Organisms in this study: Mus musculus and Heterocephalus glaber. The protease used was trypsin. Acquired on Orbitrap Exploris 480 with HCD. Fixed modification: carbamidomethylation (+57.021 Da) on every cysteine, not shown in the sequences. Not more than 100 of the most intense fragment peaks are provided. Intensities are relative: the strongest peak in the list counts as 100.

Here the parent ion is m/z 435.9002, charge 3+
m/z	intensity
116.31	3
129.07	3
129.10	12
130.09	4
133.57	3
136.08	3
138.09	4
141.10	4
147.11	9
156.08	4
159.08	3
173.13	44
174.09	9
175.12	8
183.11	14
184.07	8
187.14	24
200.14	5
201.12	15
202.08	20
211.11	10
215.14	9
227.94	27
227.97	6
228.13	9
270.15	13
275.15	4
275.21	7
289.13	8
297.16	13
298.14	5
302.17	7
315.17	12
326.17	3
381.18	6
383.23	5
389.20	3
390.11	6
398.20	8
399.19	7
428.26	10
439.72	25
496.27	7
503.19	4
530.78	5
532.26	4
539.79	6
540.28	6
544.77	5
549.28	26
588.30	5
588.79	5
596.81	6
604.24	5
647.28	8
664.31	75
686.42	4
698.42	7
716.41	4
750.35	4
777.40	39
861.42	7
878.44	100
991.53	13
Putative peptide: INSITIDNCKK
Reliability: 99%
Modified residues: only the fixed ones
Formula: C54H96N16O19S
Mass error: +2.2 ppm
Share of listed intensity explained: 81%
Bond coverage: 9 of 10
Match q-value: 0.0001
Order not fixed by the main ion series: N8-C9
What each peak is: 129.10 [y1-H2O] | 130.09 [y1-NH3] | 147.11 [y1] | 173.13 [internal SI-CO] | 174.09 [internal NS-CO] | 183.11 [internal SI-H2O] | 184.07 [internal NS-H2O] | 187.14 [internal IT-CO] | 200.14 [a2] | 201.12 [internal SI] | 202.08 [internal NS] | 211.11 [b2-NH3] | 215.14 [internal IT] | 228.13 [b2] | 275.15 [y4++] | 275.21 [y2] | 289.13 [internal CK] | 297.16 [b3-H2O] | 298.14 [b3-NH3] | 302.17 [internal SIT] | 315.17 [b3] | 389.20 [y6++] | 390.11 [internal DNC] | 398.20 [y10+++] | 428.26 [b4] | 439.72 [y7++] | 496.27 [y8++] | 503.19 [internal IDNC] | 530.78 [y9-H2O++] | 532.26 [y4-NH3] | 539.79 [y9++] | 549.28 [y4] | 588.30 [y10-NH3++] | 588.79 [y10-NH3++ 13C] | 596.81 [y10++] | 647.28 [y5-NH3] | 664.31 [y5] | 777.40 [y6] | 861.42 [y7-NH3] | 878.44 [y7] | 991.53 [y8]